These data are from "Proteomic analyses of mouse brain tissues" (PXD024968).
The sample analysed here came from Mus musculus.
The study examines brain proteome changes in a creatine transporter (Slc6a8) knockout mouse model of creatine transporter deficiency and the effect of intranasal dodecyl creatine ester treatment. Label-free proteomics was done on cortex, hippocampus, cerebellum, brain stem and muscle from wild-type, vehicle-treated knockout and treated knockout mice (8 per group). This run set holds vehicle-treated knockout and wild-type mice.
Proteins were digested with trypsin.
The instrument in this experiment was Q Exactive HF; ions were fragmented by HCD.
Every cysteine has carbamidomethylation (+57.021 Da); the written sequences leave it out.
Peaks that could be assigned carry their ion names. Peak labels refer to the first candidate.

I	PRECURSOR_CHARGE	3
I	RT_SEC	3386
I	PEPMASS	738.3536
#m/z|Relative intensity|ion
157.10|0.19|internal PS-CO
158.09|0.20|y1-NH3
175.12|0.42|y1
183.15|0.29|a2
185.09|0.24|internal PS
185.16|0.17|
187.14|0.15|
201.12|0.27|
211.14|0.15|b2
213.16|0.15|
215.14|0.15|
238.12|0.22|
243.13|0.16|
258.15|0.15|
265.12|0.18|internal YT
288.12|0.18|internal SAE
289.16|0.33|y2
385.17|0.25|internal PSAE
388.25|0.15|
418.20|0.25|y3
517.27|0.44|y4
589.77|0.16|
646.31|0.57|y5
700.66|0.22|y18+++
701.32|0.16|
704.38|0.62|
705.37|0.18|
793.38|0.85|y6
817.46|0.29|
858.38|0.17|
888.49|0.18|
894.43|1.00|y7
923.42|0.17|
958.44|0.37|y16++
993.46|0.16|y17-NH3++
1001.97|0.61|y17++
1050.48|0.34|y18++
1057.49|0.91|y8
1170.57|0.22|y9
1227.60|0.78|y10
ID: IPSAEMNDKGLYTFEVENR
Estimated probability: 99%
Not ruled out: none close
Chemical formula: C96H149N25O33S
Calculated monoisotopic mass: 2212.0470 Da
Mass error: -3.6 ppm
Intensity explained: 72%
Bonds covered: 13 of 18
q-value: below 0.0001
Measured neutral mass: 2212.039 Da